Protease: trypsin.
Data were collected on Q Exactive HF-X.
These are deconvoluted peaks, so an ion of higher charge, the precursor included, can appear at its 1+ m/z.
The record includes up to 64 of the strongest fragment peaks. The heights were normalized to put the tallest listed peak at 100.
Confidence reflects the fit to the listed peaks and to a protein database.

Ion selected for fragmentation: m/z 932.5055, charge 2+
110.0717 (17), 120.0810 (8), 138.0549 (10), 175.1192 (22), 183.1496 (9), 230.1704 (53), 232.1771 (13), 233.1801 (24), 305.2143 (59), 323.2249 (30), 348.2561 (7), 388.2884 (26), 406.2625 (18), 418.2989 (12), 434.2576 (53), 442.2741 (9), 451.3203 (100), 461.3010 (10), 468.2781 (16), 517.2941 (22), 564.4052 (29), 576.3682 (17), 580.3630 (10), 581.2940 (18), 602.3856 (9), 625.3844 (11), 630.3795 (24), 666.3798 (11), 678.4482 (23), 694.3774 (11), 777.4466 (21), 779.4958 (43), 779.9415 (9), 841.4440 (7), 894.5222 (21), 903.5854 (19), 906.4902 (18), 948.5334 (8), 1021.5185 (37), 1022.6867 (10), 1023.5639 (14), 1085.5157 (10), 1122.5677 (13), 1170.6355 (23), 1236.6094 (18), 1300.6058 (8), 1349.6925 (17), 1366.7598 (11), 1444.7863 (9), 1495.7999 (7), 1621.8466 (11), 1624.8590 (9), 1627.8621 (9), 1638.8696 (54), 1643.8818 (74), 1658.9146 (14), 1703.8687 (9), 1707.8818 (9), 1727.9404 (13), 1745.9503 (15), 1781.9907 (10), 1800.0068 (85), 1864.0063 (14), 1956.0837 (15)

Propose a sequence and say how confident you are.
[TMTpro]-EM[Oxidation]IFEDTNLK[TMTpro] (99%)

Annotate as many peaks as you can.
{"451.32": "y_1", "564.41": "y_2", "678.45": "y_3", "779.50": "y_4", "894.52": "y_5", "1023.56": "y_6", "1170.64": "y_7", "434.26": "b_1", "581.29": "b_2", "694.38": "b_3", "841.44": "b_4", "1085.52": "b_6", "1300.61": "b_8", "1366.76": "y_9-CH4SO", "517.29": "b_2-CH4SO", "630.38": "b_3-CH4SO", "777.45": "b_4-CH4SO", "906.49": "b_5-CH4SO", "1021.52": "b_6-CH4SO", "1122.57": "b_7-CH4SO", "1236.61": "b_8-CH4SO", "1349.69": "b_9-CH4SO", "406.26": "a_1", "666.38": "a_3", "1864.01": "precursor", "120.08": "imm(F)", "305.21": "cleaved tag"}

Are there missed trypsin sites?
None present.